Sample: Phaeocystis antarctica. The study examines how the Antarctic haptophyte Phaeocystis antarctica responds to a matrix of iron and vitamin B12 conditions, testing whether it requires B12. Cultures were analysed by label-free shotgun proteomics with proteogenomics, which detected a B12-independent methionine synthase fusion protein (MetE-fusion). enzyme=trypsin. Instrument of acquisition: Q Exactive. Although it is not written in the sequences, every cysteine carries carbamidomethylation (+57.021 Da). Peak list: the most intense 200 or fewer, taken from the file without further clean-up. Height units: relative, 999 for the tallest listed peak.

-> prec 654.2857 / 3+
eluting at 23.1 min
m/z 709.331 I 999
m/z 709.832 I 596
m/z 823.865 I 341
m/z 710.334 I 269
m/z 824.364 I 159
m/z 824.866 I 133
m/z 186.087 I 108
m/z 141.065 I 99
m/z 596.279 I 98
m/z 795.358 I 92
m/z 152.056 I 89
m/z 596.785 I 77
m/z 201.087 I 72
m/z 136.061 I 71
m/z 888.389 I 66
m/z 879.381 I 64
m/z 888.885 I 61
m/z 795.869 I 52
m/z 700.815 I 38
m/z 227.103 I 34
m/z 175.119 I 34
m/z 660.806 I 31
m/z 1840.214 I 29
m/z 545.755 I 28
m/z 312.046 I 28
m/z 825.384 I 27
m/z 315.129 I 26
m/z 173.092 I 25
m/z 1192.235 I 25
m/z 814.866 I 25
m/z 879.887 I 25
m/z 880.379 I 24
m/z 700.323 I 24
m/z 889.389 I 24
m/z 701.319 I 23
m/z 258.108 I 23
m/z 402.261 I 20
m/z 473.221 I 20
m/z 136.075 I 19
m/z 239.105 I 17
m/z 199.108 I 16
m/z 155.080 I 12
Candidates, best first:
* GGAEGGDPETAEETEEARR (very likely)
Mods: none | Monoisotopic mass: 1959.8406 Da | Mass error: -2.7 ppm | Bond coverage: 9 of 18 | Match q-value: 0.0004 | Protein: Uncharacterized protein (PANT1444_LOCUS14959, A0A7S0EYP3) | Residues: 32-50 | Stretches of unproven order: G1-A3, G6-D7, A11-E16, A17-R18
Annotation:
155.08	TA-H2O internal
173.09	TA internal
175.12	y1
186.09	b3
199.11	PE-CO internal
201.09	AE internal
227.10	PE internal
258.11	GAE internal
315.13	b4
402.26	y3
545.76	y9^2
596.28	y10^2
596.79	y10^2 isotope
660.81	y11^2
700.32	y12-H2O^2
700.82	y12-NH3^2
701.32	y12-NH3^2 isotope
709.33	y12^2
709.83	y12^2 isotope
710.33	y12^2 2nd isotope
795.36	y14^2
814.87	y15-H2O^2
823.87	y15^2
824.36	y15^2 isotope
824.87	y15^2 2nd isotope
879.38	y16-H2O^2
879.89	y16-H2O^2 isotope
888.39	y16^2
888.89	y16^2 isotope
889.39	y16^2 2nd isotope